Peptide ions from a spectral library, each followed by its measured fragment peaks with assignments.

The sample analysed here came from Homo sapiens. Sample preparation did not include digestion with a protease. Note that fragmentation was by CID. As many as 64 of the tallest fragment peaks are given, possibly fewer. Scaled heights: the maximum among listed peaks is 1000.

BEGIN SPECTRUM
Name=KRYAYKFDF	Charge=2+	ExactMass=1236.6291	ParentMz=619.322
#m/z	相対強度	帰属
178.25	27
217.10	29
235.11	24	internal YA
263.10	58	y2-H2O
281.11	30	y2
405.73	64	b6++
428.18	20	y3
461.75	28
463.25	22
465.27	28
470.26	330	b7-H2O++
479.27	193	b7++
488.27	43
514.27	19
519.30	23	b4
527.78	68	b8-H2O++
528.27	101	b8-NH3++
535.31	22
536.78	1000	b8++
545.79	197
549.84	79
550.23	20
555.27	32	y8++
556.28	44	y4
561.76	23
562.26	30
569.09	30
569.34	26
569.59	35
580.36	27
580.86	33
582.06	27
588.35	35
596.32	19
596.82	23
601.32	34
601.81	30
602.86	22
603.36	28
642.96	26
654.37	21	a5
665.34	27	b5-NH3
682.37	123	b5
687.87	56
688.12	36
692.37	21
699.14	32
699.39	55
719.34	23	y5
727.91	30
733.07	26
756.46	18
775.41	27
775.75	41
776.08	21
776.42	30
793.44	30	b6-NH3
810.46	331	b6
829.43	50
909.49	24
939.52	24	b7-H2O
944.47	34
953.44	24	y7
957.53	58	b7
END SPECTRUM
P(correct): 99%

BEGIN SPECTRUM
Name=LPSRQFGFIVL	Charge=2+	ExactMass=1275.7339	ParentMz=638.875
#m/z	相対強度	帰属
178.25	61
205.10	32	internal FG
231.17	101	y2
276.13	26	internal QF
318.18	59	internal GFI
341.19	36	internal PSR
344.25	28	y3
352.17	87	internal FGF
417.25	35	internal GFIV
425.29	131
450.22	27
451.23	58
453.25	45
458.74	37	b8-NH3++
467.25	261	b8++
469.25	39	internal PSRQ
472.27	106
494.26	26
502.79	55
507.25	70
507.78	31
509.80	244
514.79	72	b9-H2O++
516.78	490
523.79	674	b9++
559.33	327
564.32	196	b5-H2O
565.30	67
565.39	51
573.33	1000	b10++
577.37	41
582.33	125	b5
583.40	141
603.31	43
608.42	41
615.87	31
616.31	95
616.76	48
617.28	28
619.29	34
620.34	71
621.32	308
651.37	26
657.36	29
693.47	161
704.51	27
712.28	56
729.41	105	b6
773.36	42
783.32	29
786.43	43	b7
810.38	33
820.41	34
843.89	38
882.38	40
923.47	78
924.47	117
933.50	321	b8
1032.57	79
1046.58	563	b9
1070.53	76
1071.54	196
1095.49	39
1112.53	27
END SPECTRUM
P(correct): 99%

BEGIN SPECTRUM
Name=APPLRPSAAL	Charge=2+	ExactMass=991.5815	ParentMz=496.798
#m/z	相対強度	帰属
151.14	159
169.10	136	b2
178.25	180
229.15	36
235.11	46
355.17	40
374.19	92
379.08	80
379.23	38	b4
380.19	46
382.20	72
395.73	43	b8++
396.23	114
412.75	177	y8++
415.71	44
422.72	42
424.73	62
430.72	75
431.25	330	b9++
431.72	180
432.24	34
438.25	47
438.74	96
439.74	250
440.72	195
442.74	299
446.75	200
452.72	44
457.23	35
458.26	113	y5
458.73	81
461.28	379	y9++
475.75	35
478.18	42
478.27	66
478.93	89
479.23	56
479.26	58
482.29	73
486.73	49
535.33	107	b5
543.31	38
548.78	47
581.97	60
607.32	131
614.36	54	y6
660.31	80
678.36	51
696.33	35
727.44	58	y7
747.38	36
759.38	95
765.39	173
781.42	101
790.46	38	b8
791.45	48
808.41	33
819.46	52
824.50	1000	y8
824.59	35
830.41	36
854.51	43
860.42	56
862.44	72
END SPECTRUM
P(correct): 99%

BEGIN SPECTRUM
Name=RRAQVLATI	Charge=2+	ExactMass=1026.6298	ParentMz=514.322
#m/z	相対強度	帰属
151.13	58
166.09	23
178.24	50
233.15	41	y2
286.18	26	y3-H2O
292.19	33
312.07	25
354.22	40	b6-NH3++
362.73	75	b6++
372.24	21
384.25	57
389.74	27	b7-NH3++
393.71	46
398.25	127	b7++
407.26	30
414.67	23
421.22	59
422.23	122
426.76	27
426.78	80
429.23	29
431.23	25
431.26	26
434.78	47
435.77	30
439.77	73	b8-H2O++
440.24	27
448.78	108	b8++
449.27	101
455.77	65
457.78	1000
458.24	31
458.57	39
464.77	21
468.89	130
469.23	80
469.56	38
482.74	29
485.30	28
490.23	28
491.28	21
491.68	25
492.31	118
494.99	32
495.76	37
496.27	38
496.81	77
499.27	26
519.30	27
571.44	25
572.80	53
594.35	68	b5-NH3
615.36	25
640.38	22
685.38	22
707.43	90	b6-NH3
715.39	42
760.41	40
778.47	111	b7-NH3
786.42	23
800.39	28
864.35	36
897.32	24
968.60	35
END SPECTRUM
P(correct): 99%

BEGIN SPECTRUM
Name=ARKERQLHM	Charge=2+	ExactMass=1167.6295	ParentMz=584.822
#m/z	相対強度	帰属
211.12	83	b2-NH3
228.15	46	b2
251.15	29	internal LH
269.11	45	y2-H2O
287.12	96	y2
356.24	93	b3
385.22	35	b6++
396.73	23
400.20	21	y3
427.77	75
433.77	31
441.77	64	b7++
450.77	188
467.27	63	b4-H2O
471.25	21	y7++
475.29	27
479.27	60
480.28	69
480.78	30
485.28	95	b4
487.79	190
492.78	46
493.27	90
496.30	334
501.29	35	b8-H2O++
501.78	354	b8-NH3++
502.78	29
510.26	32
510.30	1000	b8++
511.23	27	y4-NH3
511.29	67
512.34	37
516.81	24
519.30	498
521.35	49
528.26	30	y4
529.31	23
529.80	24
537.82	21
538.31	45
545.80	23
546.30	23
554.81	148
558.79	27
562.32	23
563.81	46
567.30	157
567.80	158
599.36	74
624.36	20	b5-NH3
641.39	65	b5
684.36	264	y5
752.42	36	b6-NH3
769.44	22	b6
792.45	33
795.39	44	y6-H2O
813.40	57	y6
837.51	58
840.51	22
848.48	22
865.50	133	b7-NH3
882.53	33	b7
923.49	21	y7-H2O
941.50	237	y7
END SPECTRUM
P(correct): 99%